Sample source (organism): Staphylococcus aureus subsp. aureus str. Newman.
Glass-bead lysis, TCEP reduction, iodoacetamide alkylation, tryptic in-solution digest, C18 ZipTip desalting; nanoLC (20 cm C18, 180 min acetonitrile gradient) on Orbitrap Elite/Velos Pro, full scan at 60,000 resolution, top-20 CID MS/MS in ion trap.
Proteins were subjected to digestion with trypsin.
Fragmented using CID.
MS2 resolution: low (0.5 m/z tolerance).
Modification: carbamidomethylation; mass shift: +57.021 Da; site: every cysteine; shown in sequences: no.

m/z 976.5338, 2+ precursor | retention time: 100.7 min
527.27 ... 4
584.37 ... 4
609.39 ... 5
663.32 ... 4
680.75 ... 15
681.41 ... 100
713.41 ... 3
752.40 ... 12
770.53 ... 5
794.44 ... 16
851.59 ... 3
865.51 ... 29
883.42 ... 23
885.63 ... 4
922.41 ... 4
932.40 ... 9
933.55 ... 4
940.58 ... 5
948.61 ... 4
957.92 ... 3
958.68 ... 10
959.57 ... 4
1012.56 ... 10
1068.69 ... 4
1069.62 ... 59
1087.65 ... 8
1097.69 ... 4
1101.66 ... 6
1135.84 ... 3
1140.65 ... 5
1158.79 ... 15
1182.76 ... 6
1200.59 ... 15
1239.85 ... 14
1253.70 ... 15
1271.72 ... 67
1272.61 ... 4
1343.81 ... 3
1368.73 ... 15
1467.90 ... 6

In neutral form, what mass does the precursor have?
1951.053 Da, found by subtracting 1.00728 from the m/z and multiplying the difference by 2.

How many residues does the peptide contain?
19 residues.

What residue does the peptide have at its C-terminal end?
Lysine [K].

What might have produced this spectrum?
IAATQVEGIGFAIPSNEVK[Label:13C(6)15N(2)] - 99%

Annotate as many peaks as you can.
y6 (681.41); y7 (794.44); y8 (865.51); y9 (1012.56); y10 (1069.62); y11 (1182.76); y12 (1239.85); y13 (1368.73); y14 (1467.90); b7 (713.41); b8 (770.53); b9 (883.42); b10 (940.58); b11 (1087.65); b12 (1158.79); b13 (1271.72); y6-H2O (663.32); b8-H2O (752.40); b10-H2O (922.41); b12-H2O (1140.65); b13-H2O (1253.70); b13 isotope (1272.61)

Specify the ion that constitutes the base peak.
The ion observed at m/z 681.41 is y6. It represents the last 6 residues (PSNEVK), charge 1+.

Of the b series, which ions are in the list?
b7, b8, b9, b10, b11, b12 and b13.

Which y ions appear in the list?
y6, y7, y8, y9, y10, y11, y12, y13 and y14.

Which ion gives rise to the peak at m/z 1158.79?
That's b12 at m/z 1158.79, in other words the first 12 residues (IAATQVEGIGFA), charge 1+.